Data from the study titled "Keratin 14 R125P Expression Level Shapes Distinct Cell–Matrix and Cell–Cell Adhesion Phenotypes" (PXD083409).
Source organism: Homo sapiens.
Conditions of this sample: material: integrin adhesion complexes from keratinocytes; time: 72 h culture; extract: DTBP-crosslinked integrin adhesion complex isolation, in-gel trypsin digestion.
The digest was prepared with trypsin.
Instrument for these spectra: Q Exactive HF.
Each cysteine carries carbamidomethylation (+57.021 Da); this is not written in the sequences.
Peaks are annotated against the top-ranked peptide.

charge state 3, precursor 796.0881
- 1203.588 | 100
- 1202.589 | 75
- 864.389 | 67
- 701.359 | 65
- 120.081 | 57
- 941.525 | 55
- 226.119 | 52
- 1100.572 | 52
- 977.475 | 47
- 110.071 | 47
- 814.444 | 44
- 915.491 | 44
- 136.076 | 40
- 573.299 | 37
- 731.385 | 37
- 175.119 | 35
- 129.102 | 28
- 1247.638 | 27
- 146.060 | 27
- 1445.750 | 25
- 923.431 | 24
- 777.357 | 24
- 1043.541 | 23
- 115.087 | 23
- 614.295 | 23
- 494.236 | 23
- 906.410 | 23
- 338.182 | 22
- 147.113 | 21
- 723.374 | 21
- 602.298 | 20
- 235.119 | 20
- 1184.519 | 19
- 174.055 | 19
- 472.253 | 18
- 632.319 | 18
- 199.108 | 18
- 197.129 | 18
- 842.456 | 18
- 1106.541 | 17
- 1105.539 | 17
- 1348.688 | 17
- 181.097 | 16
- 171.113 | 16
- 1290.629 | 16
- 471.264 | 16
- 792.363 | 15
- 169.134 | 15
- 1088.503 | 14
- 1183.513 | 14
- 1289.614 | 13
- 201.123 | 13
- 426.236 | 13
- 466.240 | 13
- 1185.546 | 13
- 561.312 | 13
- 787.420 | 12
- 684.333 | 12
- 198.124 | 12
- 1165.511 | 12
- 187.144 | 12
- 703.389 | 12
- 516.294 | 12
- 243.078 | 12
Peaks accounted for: y1 +R (175.119), y4 +T(-h2o)VD (472.253), y5 +T (573.299), y6 +Q (701.359), y7 +I (814.444), y8 +T (915.491), y9 +Q (1043.541), y10 +G (1100.572), y11 +F (1247.638), y12 +T (1348.688), y13 +P (1445.750), y13^2 (723.374), b2 +VP (197.129), b4 +TQ (426.236), b7 +PHA (731.385), b9 +PI (941.525), b9^2 (471.264), y6-NH3 (684.333), b11-H2O^2 (561.312), a2 (169.134), a7 (703.389), internal PT-CO (171.113), internal PT-H2O (181.097), internal QP-CO (198.124), internal PT (199.108), internal QP (226.119), internal PH (235.119), internal PHAPI (516.294), internal PTQPHA (632.319), immonium H (110.071), immonium F (120.081)
Top candidate: VPTQPHAPIPTFGQTIQTT(-h2o)VDR [0.50]; or VPTQPHAPIPTFGQTIQTTVD(-h2o)R [0.35]
Same sequence; the site is what is uncertain.
Measured neutral mass: 2385.242 Da